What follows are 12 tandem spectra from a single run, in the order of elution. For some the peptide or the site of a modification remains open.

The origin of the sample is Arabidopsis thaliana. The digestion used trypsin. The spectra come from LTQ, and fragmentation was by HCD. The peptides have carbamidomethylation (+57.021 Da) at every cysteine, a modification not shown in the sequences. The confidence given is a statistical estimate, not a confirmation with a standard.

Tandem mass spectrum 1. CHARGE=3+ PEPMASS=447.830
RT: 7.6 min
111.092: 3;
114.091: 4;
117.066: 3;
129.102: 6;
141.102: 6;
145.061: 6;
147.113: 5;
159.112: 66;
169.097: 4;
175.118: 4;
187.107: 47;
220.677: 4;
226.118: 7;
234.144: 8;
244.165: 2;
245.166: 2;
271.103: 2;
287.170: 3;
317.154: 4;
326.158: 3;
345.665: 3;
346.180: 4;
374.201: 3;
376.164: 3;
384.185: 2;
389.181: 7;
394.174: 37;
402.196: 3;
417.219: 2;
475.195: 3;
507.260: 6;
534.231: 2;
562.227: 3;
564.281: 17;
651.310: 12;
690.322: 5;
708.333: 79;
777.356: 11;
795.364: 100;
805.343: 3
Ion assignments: no assignments
Likeliest peptide: unknown

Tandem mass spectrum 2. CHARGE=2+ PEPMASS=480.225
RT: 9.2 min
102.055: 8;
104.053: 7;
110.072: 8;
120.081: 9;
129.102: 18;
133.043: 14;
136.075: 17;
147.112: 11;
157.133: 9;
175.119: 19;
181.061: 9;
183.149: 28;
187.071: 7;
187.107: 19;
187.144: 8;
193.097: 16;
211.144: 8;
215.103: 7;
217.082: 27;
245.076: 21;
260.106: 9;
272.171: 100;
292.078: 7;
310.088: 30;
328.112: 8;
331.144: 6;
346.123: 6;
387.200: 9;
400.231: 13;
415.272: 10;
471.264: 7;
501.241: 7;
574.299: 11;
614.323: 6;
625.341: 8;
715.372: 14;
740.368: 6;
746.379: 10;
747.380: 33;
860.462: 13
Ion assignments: 175.119 = y1, 272.171 = y2, 387.200 = y3, 501.241 = y4, 614.323 = y5, 715.372 = y6, 245.076 = b2, 346.123 = b3, 328.112 = b3-18, 217.082 = a2, 102.055 = E immonium
Likeliest peptide: DETLNDPR
Certainty: 0.98
Close rivals: none found
Explained intensity: 39% | Source protein: Glycerol-3-phosphate dehydrogenase [NAD(+)] GPDHC1, cytosolic (GPDHC1, O22216) | Residues: 435-442

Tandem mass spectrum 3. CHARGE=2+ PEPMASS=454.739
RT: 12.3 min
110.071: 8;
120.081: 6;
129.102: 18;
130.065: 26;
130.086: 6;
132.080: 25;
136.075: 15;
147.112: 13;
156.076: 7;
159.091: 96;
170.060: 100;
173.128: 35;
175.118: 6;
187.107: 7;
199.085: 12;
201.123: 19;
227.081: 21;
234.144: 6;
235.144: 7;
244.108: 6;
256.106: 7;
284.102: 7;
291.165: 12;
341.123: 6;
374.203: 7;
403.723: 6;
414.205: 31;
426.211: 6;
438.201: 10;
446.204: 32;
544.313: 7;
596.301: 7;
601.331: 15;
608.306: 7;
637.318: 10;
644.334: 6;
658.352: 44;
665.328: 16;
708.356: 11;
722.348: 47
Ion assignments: 147.112 = y1, 637.318 = y5, 708.356 = y6, 201.123 = b2, 129.102 = y1-18, 130.086 = y1-17, 173.128 = a2, 136.075 = Y immonium
Likeliest peptide: SLAPTYEK
Certainty: 0.60
Close rivals: none of these (prob. 0.40)
Probably co-isolated: WGGGIM[+15.9949]GSK/2 at m/z 454.72, with 234.144 = y2, 244.108 = b2, 291.165 = y3, 438.201 = y4, 608.306 = y6, 665.328 = y7, 722.348 = y8

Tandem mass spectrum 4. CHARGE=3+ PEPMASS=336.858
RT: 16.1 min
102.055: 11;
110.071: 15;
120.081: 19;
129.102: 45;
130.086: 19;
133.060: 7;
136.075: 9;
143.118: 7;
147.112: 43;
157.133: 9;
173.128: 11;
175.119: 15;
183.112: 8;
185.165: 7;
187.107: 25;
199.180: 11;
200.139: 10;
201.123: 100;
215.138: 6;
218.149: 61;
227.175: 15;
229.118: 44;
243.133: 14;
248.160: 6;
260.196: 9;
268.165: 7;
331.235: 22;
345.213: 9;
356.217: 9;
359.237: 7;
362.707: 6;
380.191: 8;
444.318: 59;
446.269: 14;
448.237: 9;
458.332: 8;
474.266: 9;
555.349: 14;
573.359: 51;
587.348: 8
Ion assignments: 175.119 = y1, 359.237 = y3, 474.266 = y4, 587.348 = y5, 362.707 = y6(2+), 448.237 = y8(2+), 143.118 = a2, 110.071 = H immonium
Likeliest peptide: LGNHLDALR
Certainty: 0.90
Close rivals: none found
Explained intensity: 10%

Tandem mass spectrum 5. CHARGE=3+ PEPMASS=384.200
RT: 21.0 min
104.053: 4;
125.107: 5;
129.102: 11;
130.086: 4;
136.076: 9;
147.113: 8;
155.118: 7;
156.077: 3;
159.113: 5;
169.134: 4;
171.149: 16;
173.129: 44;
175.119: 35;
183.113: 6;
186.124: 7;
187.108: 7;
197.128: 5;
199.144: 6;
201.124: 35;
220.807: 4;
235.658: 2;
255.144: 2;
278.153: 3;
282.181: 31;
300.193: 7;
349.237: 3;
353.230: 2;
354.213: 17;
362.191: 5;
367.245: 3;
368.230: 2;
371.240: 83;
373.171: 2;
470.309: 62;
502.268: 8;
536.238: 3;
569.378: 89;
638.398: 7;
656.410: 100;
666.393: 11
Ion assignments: no assignments
Likeliest peptide: no reliable match

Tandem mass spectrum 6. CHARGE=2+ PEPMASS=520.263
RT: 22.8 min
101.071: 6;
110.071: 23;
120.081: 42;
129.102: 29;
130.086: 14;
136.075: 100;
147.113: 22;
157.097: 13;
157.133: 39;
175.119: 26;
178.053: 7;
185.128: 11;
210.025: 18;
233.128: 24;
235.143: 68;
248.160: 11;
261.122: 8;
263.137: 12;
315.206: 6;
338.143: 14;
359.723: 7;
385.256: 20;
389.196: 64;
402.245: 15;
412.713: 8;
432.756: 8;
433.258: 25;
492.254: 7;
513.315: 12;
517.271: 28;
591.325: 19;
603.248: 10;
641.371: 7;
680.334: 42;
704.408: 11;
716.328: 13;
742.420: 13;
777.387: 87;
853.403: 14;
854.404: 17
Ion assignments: 175.119 = y1, 402.245 = y3, 517.271 = y4, 680.334 = y5, 777.387 = y6, 389.196 = y6(2+), 263.137 = b2, 235.143 = a2, 233.128 = int YP-28, 261.122 = int YP, 136.075 = Y immonium
Likeliest peptide: VYPYDNLR
Certainty: 0.90
Close rivals: none found
Explained intensity: 51%

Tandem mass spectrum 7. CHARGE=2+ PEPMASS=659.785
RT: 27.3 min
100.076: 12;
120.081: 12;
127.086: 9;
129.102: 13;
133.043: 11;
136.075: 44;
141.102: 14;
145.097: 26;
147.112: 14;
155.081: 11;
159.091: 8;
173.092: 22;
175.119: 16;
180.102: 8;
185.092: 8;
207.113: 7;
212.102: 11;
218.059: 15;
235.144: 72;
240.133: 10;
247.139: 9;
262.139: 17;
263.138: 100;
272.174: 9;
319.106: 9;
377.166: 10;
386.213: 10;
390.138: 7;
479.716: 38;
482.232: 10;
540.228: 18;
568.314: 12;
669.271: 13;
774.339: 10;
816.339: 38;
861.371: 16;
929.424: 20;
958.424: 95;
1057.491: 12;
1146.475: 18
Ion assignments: no assignments
Likeliest peptide: no reliable match
A peptide near this m/z would explain some peaks: VYVPSYESYGR/2 at m/z 660.32, with 175.119 = y1, 263.138 = b2, 482.232 = y4, 774.339 = y6, 861.371 = y7, 958.424 = y8, 1057.491 = y9

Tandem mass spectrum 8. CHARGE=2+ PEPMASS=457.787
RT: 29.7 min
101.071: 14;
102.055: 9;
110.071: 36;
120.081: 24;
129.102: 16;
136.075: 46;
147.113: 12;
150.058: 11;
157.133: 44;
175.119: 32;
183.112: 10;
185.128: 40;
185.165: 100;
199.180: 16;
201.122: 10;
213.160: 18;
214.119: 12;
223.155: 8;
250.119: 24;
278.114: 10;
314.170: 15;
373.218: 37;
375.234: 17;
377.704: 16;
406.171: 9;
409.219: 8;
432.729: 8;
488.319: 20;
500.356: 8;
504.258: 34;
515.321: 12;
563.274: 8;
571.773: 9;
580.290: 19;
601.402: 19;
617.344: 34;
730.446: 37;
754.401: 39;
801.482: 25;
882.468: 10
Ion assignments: 175.119 = y1, 488.319 = y4, 601.402 = y5, 730.446 = y6, 801.482 = y7, 185.128 = b2, 314.170 = b3, 157.133 = a2, 102.055 = E immonium
Likeliest peptide: LAEISLLR
Certainty: 0.55
Close rivals: LEAISLLR (prob. 0.10); none of these (prob. 0.35)
The order of two neighbouring residues is in doubt.
Probably co-isolated: LVNYQHLMPTR/3 at m/z 457.91, with 213.160 = b2, 373.218 = y3, 504.258 = y4, 617.344 = y5, 754.401 = y6

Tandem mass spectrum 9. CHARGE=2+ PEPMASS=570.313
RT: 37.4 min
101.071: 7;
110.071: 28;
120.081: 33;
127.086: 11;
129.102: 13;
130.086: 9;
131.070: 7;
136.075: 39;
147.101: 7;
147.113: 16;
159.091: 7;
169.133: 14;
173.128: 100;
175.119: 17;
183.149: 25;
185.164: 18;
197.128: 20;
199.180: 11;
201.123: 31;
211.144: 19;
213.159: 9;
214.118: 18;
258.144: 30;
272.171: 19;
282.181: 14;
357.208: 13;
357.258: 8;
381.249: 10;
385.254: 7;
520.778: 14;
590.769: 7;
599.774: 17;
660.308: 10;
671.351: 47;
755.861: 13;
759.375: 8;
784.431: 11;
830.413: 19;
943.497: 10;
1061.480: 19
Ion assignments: no assignments
Likeliest peptide: unassigned

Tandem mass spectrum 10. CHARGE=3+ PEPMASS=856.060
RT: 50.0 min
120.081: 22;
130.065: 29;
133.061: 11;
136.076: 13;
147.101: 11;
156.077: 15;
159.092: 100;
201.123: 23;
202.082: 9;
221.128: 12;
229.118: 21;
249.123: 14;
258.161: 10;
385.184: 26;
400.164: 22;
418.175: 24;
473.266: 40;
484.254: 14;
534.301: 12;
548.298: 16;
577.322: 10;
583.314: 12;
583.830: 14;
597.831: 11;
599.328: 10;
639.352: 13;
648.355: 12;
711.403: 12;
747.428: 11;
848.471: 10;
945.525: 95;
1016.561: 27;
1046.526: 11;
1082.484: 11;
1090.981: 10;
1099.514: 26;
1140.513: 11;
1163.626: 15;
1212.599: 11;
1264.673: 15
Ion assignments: no assignments
Likeliest peptide: no reliable match

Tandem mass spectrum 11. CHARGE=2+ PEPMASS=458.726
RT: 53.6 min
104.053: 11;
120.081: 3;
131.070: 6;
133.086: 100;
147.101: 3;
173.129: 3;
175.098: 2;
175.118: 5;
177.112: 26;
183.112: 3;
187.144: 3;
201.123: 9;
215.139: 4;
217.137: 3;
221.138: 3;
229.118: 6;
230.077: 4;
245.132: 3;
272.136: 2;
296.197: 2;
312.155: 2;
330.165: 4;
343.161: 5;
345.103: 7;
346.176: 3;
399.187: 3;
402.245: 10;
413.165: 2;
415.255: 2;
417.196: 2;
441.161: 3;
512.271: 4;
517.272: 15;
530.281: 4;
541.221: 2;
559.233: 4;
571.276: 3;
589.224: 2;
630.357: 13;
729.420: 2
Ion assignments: no assignments
Likeliest peptide: unknown
A peptide near this m/z would explain some peaks: LSLTDIVIDINR/3 at m/z 457.93, with 175.118 = y1, 201.123 = b2, 402.245 = y3, 415.255 = b4, 517.272 = y4, 530.281 = b5, 630.357 = y5, 729.420 = y6

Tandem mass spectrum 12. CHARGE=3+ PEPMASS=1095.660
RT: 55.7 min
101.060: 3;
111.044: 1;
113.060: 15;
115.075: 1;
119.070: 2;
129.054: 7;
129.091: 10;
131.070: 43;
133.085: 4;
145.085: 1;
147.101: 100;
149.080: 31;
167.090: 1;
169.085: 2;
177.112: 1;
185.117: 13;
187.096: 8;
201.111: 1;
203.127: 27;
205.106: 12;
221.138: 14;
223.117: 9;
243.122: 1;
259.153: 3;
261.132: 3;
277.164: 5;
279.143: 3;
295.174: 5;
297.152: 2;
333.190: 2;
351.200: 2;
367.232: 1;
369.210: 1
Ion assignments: no assignments
Likeliest peptide: no peptide assigned